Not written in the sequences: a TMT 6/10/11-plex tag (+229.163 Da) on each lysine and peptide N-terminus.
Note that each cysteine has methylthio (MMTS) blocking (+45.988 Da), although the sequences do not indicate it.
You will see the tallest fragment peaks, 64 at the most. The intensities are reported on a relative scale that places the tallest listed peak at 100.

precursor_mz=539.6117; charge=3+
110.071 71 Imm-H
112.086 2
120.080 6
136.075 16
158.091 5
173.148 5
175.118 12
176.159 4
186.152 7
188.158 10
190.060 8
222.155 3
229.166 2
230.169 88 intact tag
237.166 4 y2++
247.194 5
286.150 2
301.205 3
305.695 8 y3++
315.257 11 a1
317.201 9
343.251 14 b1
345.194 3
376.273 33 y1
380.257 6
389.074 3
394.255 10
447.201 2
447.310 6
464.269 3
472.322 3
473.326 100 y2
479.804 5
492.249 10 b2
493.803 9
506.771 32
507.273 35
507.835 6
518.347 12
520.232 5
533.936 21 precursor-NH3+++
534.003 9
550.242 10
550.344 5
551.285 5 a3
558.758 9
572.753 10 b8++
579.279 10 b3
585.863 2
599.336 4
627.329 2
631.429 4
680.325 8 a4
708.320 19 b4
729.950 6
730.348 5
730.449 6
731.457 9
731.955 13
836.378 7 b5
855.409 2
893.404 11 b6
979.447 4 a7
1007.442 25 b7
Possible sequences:
#1 LCSEQGNHPK: 99%
Elemental formula: C62[13C]8H115N17[15N]2O20S2
Theoretical neutral mass: 1615.8216 Da
Share of listed intensity explained: 59%
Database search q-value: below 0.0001
Neutral mass: 1615.813 Da

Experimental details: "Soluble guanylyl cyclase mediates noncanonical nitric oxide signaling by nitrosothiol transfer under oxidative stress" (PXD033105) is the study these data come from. The study's record names Mus musculus and Rattus norvegicus. The proteins had been digested by trypsin. Instrument used: Q Exactive HF.